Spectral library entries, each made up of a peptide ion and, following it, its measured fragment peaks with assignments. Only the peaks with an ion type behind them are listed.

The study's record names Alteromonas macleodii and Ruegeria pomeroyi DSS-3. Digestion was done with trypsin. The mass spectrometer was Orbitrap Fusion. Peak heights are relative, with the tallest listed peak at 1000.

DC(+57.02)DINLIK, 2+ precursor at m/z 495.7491
343.160 : 1000 "internal DIN"
715.434 : 876 "y_6"
456.245 : 524 "internal DINL"
260.196 : 486 "y_2"
600.406 : 481 "y_5"
276.064 : 439 "b_2"
487.324 : 384 "y_4"
391.091 : 354 "b_3"
341.218 : 303 "internal INL"
248.069 : 262 "a_2"
373.280 : 205 "y_3"
470.300 : 113 "y_4-NH3"
438.236 : 86 "y_7 2+"
731.298 : 74 "b_6"
504.175 : 62 "b_4"
389.147 : 57 "internal C(+57.02)DI"
242.186 : 56 "y_2-H2O"
ID confidence: 99%

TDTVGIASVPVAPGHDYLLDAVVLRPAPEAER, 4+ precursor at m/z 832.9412
829.440 : 1000 "y_23 3+ M+1"
1243.665 : 965 "y_23 2+ M+1"
1109.584 : 818 "y_20 2+"
1243.171 : 578 "y_23 2+"
829.111 : 521 "y_23 3+"
300.119 : 440 "b_3-H2O"
318.129 : 329 "b_3"
217.082 : 325 "b_2"
740.058 : 306 "y_20 3+"
1145.598 : 272 "y_21 2+ M+1"
268.166 : 266 "internal PVA"
763.735 : 231 "y_21 3+"
189.087 : 215 "a_2"
175.119 : 208 "y_1"
906.504 : 201 "y_16 2+"
1145.105 : 174 "y_21 2+"
654.375 : 147 "y_12 2+"
1061.043 : 130 "y_19 2+"
456.207 : 122 "b_5-H2O"
258.144 : 122 "internal TVG"
399.186 : 116 "b_4-H2O"
964.027 : 113 "y_17 2+"
240.135 : 111 "internal TVG-H2O"
242.149 : 101 "internal GIA"
1194.625 : 98 "y_22 2+"
373.170 : 96 "internal DTVG"
244.108 : 95 "y_4-NH3 2+"
474.218 : 95 "b_5"
1307.741 : 93 "y_12"
688.701 : 90 "y_18 3+"
769.388 : 80 "y_7"
365.218 : 76 "internal PVAP"
1032.535 : 75 "y_18 2+"
569.294 : 73 "b_6-H2O"
329.181 : 73 "internal GIAS"
768.423 : 71 "y_14 2+"
559.302 : 70 "internal PVAPGH"
862.139 : 69 "y_24 3+"
375.198 : 68 "y_3"
914.818 : 60 "y_26 3+"
ID confidence: 99%

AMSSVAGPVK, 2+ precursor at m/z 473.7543
744.424 : 1000 "y_8"
175.090 : 750 "a_2"
471.293 : 374 "y_5"
400.255 : 336 "y_4"
343.234 : 224 "y_3"
203.085 : 217 "b_2"
657.394 : 188 "y_7"
570.362 : 172 "y_6"
155.081 : 101 "internal GP"
169.133 : 99 "internal PV-CO"
171.113 : 81 "internal VA"
256.129 : 72 "internal SSV-H2O"
226.119 : 69 "internal AGP"
325.188 : 53 "internal VAGP"
254.149 : 46 "internal GPV"
726.411 : 45 "y_8-H2O"
197.128 : 43 "internal PV"
875.462 : 40 "y_9"
274.139 : 37 "internal SSV"
219.080 : 35 "internal MS"
290.116 : 35 "b_3"
246.180 : 34 "y_2"
363.709 : 31 "y_8-H2O 2+"
359.137 : 29 "b_4-H2O"
187.108 : 28 "internal SV"
191.084 : 25 "internal MS-CO"
857.452 : 24 "y_9-H2O"
272.106 : 15 "b_3-H2O"
169.097 : 14 "internal SV-H2O"
228.134 : 13 "internal VAG"
ID confidence: 99%